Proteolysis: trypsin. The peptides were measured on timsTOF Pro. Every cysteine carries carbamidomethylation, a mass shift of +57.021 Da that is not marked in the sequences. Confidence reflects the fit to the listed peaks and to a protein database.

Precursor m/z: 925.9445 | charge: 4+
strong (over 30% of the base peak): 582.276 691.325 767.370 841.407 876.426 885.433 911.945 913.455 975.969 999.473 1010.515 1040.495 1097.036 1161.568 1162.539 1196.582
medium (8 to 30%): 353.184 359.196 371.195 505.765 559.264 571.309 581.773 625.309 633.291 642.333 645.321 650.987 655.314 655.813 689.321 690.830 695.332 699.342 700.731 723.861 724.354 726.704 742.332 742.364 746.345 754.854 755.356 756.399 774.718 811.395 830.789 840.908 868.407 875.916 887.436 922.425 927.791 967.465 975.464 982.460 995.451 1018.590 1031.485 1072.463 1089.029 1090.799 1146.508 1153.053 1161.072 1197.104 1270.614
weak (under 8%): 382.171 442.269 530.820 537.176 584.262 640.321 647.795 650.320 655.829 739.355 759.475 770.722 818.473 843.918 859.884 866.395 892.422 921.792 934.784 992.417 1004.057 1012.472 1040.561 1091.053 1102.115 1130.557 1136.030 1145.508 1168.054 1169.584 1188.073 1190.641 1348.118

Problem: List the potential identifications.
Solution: {"ITLNENAENYFAQIEQAAFSPAHMPPGIEASPDK": "confident"}

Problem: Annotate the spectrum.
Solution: {"359.196": "y3+", "913.455": "y9+", "1010.515": "y10+", "505.765": "y10++", "723.861": "y14++", "767.370": "y15++", "840.908": "y16++", "876.426": "y17++", "911.945": "y18++", "975.969": "y19++", "650.987": "y19+++", "1040.495": "y20++", "1097.036": "y21++", "1161.072": "y22++", "1196.582": "y23++", "982.460": "y27+++", "442.269": "b4+", "571.309": "b5+", "756.399": "b7+", "885.433": "b8+", "999.473": "b9+", "1162.539": "b10+", "742.364": "y7-NH3+", "371.195": "y7-H2O++", "967.465": "y19-NH3++", "1031.485": "y20-H2O++", "1188.073": "y23-NH3++", "739.355": "b7-NH3+", "868.407": "b8-NH3+", "1145.508": "b10-NH3+", "841.407": "y16++ iso1", "1161.568": "y22++ iso1"}

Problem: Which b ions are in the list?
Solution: b4, b5, b7, b8, b9 and b10.

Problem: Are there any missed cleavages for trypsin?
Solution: No.